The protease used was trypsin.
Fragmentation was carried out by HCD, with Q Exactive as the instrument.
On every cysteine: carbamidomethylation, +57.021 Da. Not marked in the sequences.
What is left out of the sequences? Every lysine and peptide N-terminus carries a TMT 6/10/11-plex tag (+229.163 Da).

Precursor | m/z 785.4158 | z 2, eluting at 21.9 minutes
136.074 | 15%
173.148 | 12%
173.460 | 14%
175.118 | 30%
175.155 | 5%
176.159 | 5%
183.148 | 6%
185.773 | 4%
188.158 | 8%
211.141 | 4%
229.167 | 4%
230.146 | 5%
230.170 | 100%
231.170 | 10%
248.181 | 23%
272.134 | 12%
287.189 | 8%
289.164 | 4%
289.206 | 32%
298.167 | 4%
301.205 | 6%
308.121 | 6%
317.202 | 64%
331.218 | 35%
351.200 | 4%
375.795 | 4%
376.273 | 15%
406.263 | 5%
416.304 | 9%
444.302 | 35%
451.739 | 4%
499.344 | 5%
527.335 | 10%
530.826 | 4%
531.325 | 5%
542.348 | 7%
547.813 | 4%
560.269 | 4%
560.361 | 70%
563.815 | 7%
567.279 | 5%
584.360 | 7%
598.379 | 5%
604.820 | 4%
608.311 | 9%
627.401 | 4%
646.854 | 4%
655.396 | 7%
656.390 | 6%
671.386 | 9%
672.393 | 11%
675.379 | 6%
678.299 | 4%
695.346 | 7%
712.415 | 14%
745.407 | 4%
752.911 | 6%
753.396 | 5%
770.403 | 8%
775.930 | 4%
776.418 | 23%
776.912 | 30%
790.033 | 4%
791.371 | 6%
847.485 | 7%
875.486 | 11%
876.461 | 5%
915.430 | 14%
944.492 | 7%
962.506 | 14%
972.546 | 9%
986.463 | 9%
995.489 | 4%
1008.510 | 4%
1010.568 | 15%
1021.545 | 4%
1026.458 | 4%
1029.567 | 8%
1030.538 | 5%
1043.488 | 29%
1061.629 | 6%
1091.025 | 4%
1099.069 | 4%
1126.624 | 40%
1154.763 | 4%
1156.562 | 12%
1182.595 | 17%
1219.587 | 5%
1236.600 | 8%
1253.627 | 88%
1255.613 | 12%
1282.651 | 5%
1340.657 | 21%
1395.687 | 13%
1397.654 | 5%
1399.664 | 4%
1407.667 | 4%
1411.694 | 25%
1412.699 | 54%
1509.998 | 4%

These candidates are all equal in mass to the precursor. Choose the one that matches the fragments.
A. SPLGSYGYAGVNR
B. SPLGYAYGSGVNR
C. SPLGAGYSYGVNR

Selected: C, SPLGAGYSYGVNR. How many b and y ions match? 12 for A, 11 for B and 18 for C.

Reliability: very strong
Ions assigned: Y immonium (136.074), y1 (175.118), whole tag (230.170), y2-NH3 (272.134), y2 (289.164), a1 (289.206), internal GYS (308.121), b1 (317.202), a3 (499.344), b3 (527.335), b4 (584.360), y5 (608.311), a5 (627.401), b5 (655.396), y6 (695.346), b6 (712.415), precursor-H2O++ (776.418), precursor-NH3++ (776.912), a7 (847.485), b7 (875.486), y8 (915.430), b8-H2O (944.492), b8 (962.506), y9 (986.463), y10-NH3 (1026.458), y10 (1043.488), y11 (1156.562), b10 (1182.595), y12-NH3 (1236.600), y12 (1253.627), b12 (1395.687)